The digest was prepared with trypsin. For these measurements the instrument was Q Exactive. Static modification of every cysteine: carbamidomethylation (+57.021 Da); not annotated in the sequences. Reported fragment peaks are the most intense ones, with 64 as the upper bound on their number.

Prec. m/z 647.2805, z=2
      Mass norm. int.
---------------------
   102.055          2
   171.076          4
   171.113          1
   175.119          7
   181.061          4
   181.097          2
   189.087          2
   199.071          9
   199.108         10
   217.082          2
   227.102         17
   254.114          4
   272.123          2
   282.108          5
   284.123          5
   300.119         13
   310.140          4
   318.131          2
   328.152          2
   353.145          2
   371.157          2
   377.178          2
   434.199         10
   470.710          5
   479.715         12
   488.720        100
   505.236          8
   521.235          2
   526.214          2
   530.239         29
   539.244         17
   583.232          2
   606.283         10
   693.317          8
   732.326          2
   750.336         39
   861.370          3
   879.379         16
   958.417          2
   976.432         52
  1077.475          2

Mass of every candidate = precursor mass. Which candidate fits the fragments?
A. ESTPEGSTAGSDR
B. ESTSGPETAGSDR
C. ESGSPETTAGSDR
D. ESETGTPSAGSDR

A fits best.

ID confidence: firm
Peak assignments:
m/z 102.055: a1+
m/z 171.113: int TP-CO
m/z 175.119: y1+
m/z 181.097: int TP-H2O
m/z 189.087: a2+
m/z 199.071: b2-H2O+
m/z 199.108: int TP
m/z 217.082: b2+
m/z 227.102: int PE
m/z 284.123: int PEG
m/z 300.119: b3-H2O+
m/z 310.140: int TPE-H2O
m/z 318.131: b3+
m/z 328.152: int TPE
m/z 371.157: int PEGS
m/z 377.178: y3+
m/z 434.199: y4+
m/z 479.715: y10-H2O++
m/z 488.720: y10++
m/z 505.236: y5+
m/z 526.214: b5-H2O+
m/z 530.239: y11-H2O++
m/z 539.244: y11++
m/z 583.232: b6-H2O+
m/z 606.283: y6+
m/z 693.317: y7+
m/z 732.326: y8-H2O+
m/z 750.336: y8+
m/z 861.370: y9-H2O+
m/z 879.379: y9+
m/z 958.417: y10-H2O+
m/z 976.432: y10+
m/z 1077.475: y11+